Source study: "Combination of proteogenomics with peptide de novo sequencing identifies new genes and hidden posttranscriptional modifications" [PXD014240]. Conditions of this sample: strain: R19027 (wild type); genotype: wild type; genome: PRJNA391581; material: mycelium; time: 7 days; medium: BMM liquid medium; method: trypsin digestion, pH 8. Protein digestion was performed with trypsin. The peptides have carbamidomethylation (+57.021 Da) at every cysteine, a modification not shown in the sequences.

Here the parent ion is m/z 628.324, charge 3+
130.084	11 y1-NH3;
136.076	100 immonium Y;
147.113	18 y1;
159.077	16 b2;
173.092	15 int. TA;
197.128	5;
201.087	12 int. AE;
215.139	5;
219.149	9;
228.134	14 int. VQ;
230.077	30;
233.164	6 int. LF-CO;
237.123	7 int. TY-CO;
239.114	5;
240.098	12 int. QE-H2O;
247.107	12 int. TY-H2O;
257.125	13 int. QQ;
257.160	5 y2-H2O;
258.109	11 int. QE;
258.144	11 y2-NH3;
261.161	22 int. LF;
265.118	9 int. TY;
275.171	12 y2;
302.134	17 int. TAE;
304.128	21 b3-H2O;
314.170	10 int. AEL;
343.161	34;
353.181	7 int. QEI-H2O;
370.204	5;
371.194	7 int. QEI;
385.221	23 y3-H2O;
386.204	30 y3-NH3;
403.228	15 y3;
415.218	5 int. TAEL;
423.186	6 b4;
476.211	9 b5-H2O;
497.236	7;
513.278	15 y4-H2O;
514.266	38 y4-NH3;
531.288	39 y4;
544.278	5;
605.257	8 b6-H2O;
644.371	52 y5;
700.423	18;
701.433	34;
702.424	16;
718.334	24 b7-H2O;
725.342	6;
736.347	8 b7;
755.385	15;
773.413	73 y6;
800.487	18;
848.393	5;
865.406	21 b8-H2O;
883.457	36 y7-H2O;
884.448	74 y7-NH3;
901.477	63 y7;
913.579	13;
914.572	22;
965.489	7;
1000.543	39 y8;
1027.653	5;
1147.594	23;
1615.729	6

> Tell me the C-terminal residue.
K = lysine.

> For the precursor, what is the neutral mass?
The value is 1881.950 Da, the product of (m/z − 1.00728) and 3.

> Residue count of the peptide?
The peptide has 16 residues.

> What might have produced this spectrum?
GTYTAELFVQEIQQQK
Chance of being right: 0.99
Other contenders: none

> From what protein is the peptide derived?
TATA-binding protein interacting (TIP20) domain-containing protein (SMACR_07972, A0A8S8ZMD9), residues 920 to 935.

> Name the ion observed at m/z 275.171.
m/z 275.171, ion y2, the last 2 residues (QK), charge 1+.

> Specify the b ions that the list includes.
b2, b4 and b7.

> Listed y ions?
y1, y2, y3, y4, y5, y6, y7 and y8.